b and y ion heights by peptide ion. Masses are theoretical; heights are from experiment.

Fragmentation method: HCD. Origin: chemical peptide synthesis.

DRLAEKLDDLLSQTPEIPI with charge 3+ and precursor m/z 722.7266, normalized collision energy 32
(229.155,1.00) <y(2)>
(342.239,0.02) <y(3)>
(456.257,0.02) <b(4)>
(585.299,0.05) <b(5)>
(641.854,0.02) <b(11) 2+>
(713.394,0.01) <b(6)>
(749.399,0.03) <b(13) 2+>
(799.923,0.04) <b(14) 2+>
(912.971,0.08) <b(16) 2+>
(941.505,0.01) <b(8)>
(969.513,0.02) <b(17) 2+>
(1056.532,0.02) <b(9)>
(1282.700,0.01) <b(11)>

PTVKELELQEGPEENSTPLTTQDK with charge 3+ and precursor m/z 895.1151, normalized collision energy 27
(147.113,0.04) <y(1)>
(199.108,0.09) <b(2)>
(262.140,0.08) <y(2)>
(298.176,0.04) <b(3)>
(390.198,0.09) <y(3)>
(401.719,0.11) <y(7) 2+>
(426.271,0.06) <b(4)>
(452.243,0.01) <y(8) 2+>
(455.766,0.05) <b(8) 2+>
(491.246,0.25) <y(4)>
(519.795,0.07) <b(9) 2+>
(555.314,0.08) <b(5)>
(584.316,0.05) <b(10) 2+>
(592.294,0.28) <y(5)>
(612.827,0.07) <b(11) 2+>
(661.354,0.01) <b(12) 2+>
(668.398,0.15) <b(6)>
(705.378,0.05) <y(6)>
(725.875,0.07) <b(13) 2+>
(730.349,0.29) <y(13) 2+>
(758.860,0.13) <y(14) 2+>
(790.396,0.06) <b(14) 2+>
(797.440,0.24) <b(7)>
(802.430,1.00) <y(7)>
(823.381,0.04) <y(15) 2+>
(847.418,0.06) <b(15) 2+>
(887.411,0.02) <y(16) 2+>
(890.934,0.04) <b(16) 2+>
(903.478,0.22) <y(8)>
(910.524,0.28) <b(8)>
(941.457,0.03) <b(17) 2+>
(943.953,0.01) <y(17) 2+>
(990.510,0.27) <y(9)>
(1038.583,0.19) <b(9)>
(1104.553,0.27) <y(10)>
(1167.626,0.19) <b(10)>
(1224.647,0.19) <b(11)>
(1233.596,0.15) <y(11)>
(1362.638,0.05) <y(12)>
(1450.742,0.01) <b(13)>
(1459.691,0.09) <y(13)>
(1516.713,0.09) <y(14)>
(1579.785,0.02) <b(14)>
(1645.755,0.04) <y(15)>

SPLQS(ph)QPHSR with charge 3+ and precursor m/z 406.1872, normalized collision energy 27
(175.119,0.33) <y(1)>
(185.092,0.68) <b(2)>
(248.635,0.37) <y(4) 2+>
(262.151,0.37) <y(2)>
(298.176,0.18) <b(3)>
(399.210,0.22) <y(3)>
(496.263,1.00) <y(4)>
(516.735,0.33) <y(8) 2+>
(624.321,0.23) <y(5)>
(791.320,0.10) <y(6)>

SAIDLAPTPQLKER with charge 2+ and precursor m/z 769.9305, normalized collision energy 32
(159.076,0.08) <b(2)>
(175.119,0.07) <y(1)>
(272.160,0.05) <b(3)>
(304.162,0.01) <y(2)>
(387.187,0.23) <b(4)>
(432.257,0.02) <y(3)>
(484.780,0.08) <y(8) 2+>
(500.271,0.07) <b(5)>
(520.298,0.06) <y(9) 2+>
(545.341,0.01) <y(4)>
(576.840,0.02) <y(10) 2+>
(634.354,0.03) <y(11) 2+>
(673.399,0.03) <y(5)>
(690.896,0.02) <y(12) 2+>
(769.409,0.03) <b(8)>
(770.452,0.21) <y(6)>
(871.500,0.03) <y(7)>
(968.552,1.00) <y(8)>
(1039.589,0.28) <y(9)>
(1152.674,0.06) <y(10)>
(1267.700,0.09) <y(11)>